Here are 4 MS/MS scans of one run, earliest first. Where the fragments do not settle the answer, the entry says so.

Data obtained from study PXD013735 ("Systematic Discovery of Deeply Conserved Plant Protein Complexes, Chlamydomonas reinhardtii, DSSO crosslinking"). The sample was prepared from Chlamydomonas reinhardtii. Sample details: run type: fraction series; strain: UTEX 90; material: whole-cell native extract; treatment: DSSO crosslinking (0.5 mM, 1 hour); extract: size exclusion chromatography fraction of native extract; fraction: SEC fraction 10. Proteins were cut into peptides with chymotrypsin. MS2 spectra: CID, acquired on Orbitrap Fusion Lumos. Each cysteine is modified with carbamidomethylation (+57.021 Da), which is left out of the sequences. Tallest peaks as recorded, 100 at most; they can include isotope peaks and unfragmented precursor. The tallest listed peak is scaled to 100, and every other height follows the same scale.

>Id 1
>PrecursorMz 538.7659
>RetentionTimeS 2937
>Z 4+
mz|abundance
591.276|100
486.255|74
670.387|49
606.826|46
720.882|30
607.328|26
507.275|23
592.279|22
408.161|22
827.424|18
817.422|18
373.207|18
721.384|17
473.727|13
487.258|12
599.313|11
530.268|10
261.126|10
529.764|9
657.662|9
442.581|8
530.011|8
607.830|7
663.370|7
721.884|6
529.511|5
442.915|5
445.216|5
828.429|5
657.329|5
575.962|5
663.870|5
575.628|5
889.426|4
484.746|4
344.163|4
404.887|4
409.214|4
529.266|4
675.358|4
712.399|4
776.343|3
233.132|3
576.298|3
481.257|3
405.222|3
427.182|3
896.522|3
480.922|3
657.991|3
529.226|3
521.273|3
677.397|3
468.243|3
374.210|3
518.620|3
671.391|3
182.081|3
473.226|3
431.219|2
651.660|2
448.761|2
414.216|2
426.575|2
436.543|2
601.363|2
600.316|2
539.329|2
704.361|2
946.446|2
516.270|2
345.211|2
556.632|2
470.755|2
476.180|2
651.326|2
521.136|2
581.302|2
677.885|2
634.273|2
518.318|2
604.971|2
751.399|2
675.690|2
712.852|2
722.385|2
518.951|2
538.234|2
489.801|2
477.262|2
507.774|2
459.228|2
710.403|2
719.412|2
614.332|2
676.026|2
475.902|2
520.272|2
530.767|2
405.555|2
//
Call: unidentified

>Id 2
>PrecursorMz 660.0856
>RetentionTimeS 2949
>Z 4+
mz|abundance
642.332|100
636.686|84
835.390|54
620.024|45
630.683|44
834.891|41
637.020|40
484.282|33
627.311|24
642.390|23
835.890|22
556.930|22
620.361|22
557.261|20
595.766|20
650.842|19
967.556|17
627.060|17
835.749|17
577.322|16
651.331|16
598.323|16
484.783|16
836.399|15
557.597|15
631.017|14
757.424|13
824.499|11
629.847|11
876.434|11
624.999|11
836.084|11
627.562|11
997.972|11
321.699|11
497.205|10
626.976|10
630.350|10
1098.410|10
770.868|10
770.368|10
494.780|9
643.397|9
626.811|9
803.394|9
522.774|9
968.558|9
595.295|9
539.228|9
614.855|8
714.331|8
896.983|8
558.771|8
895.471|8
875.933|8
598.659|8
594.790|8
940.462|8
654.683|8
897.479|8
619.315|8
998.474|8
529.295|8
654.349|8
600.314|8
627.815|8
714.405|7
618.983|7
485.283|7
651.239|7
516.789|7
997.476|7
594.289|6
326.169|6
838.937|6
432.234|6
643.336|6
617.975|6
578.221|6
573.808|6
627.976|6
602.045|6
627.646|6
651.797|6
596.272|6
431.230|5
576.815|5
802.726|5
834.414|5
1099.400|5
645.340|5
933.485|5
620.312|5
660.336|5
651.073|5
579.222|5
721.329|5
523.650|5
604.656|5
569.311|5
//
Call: SGGRRSPDM(+15.99)PGPSGAIEPLDPGTRVL with an M+2 precursor (toss-up)
Annotated peaks:
m/z 835.390: b17++ iso1
m/z 834.891: b17++
m/z 484.282: y9++
m/z 627.311: b19+++ iso1
m/z 642.390: y6
m/z 835.890: b17++ iso2
m/z 556.930: b17+++
m/z 557.261: b17+++ iso1
m/z 967.556: y9
m/z 484.783: y9++ iso1
m/z 836.399: b17++ iso3
m/z 557.597: b17+++ iso2
m/z 757.424: y7
m/z 997.972: b20++ iso1
m/z 321.699: y6++
m/z 626.976: b19+++
m/z 770.868: b16++ iso1
m/z 770.368: b16++
m/z 643.397: y6 iso1
m/z 968.558: y9 iso1
m/z 998.474: b20++ iso2
m/z 485.283: y9++ iso2
m/z 997.476: b20++
m/z 627.976: b19+++ iso3
m/z 627.646: b19+++ iso2

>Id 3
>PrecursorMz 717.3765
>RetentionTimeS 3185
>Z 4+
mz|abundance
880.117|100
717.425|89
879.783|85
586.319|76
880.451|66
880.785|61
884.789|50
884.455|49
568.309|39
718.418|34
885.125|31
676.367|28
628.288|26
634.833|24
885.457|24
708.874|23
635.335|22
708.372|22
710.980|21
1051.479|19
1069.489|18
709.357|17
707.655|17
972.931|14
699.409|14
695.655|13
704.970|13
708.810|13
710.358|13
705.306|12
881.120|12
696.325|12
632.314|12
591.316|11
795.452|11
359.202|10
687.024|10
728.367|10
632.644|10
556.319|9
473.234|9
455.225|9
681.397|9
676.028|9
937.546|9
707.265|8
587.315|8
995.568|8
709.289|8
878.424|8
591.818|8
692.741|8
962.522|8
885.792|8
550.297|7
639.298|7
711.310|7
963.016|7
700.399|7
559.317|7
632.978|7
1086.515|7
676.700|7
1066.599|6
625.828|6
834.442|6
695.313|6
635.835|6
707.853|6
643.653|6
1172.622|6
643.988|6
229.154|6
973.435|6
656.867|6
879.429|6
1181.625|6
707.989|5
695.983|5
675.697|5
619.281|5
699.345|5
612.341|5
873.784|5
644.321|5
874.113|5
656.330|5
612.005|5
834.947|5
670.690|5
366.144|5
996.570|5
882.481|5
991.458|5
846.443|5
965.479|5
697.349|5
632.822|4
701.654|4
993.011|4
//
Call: TLNGGRDEVSGDQVGPKFAPVRSPTAPL with an M+1 precursor (toss-up)
Annotated peaks:
m/z 880.117: b26+++ iso1
m/z 879.783: b26+++
m/z 880.451: b26+++ iso2
m/z 880.785: b26+++ iso3
m/z 884.789: y26+++ iso1
m/z 884.455: y26+++
m/z 885.125: y26+++ iso2
m/z 885.457: y26+++ iso3
m/z 1069.489: b11-NH3
m/z 937.546: y9
m/z 962.522: y19++
m/z 963.016: y19++ iso1
m/z 1086.515: b11
m/z 643.653: b19+++
m/z 643.988: b19+++ iso1
m/z 229.154: y2
m/z 644.321: b19+++ iso2
m/z 846.443: y25+++

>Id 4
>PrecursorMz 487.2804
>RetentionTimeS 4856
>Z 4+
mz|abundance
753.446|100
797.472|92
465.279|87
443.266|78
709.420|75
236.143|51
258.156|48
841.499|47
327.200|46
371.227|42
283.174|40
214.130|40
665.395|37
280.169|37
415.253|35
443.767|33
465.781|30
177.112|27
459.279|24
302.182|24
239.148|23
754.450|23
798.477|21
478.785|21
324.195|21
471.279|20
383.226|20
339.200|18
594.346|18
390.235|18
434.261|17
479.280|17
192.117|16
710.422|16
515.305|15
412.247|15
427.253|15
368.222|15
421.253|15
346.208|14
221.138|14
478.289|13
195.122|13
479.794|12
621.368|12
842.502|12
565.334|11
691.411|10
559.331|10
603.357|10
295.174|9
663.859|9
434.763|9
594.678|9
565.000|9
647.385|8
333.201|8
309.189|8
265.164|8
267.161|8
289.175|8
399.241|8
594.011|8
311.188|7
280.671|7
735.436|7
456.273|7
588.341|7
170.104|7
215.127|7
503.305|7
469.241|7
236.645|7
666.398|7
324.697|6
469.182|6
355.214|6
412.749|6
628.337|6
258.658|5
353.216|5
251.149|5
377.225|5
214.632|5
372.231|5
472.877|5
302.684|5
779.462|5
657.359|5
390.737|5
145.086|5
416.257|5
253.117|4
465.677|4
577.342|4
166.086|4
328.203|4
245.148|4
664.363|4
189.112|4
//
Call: no reliable match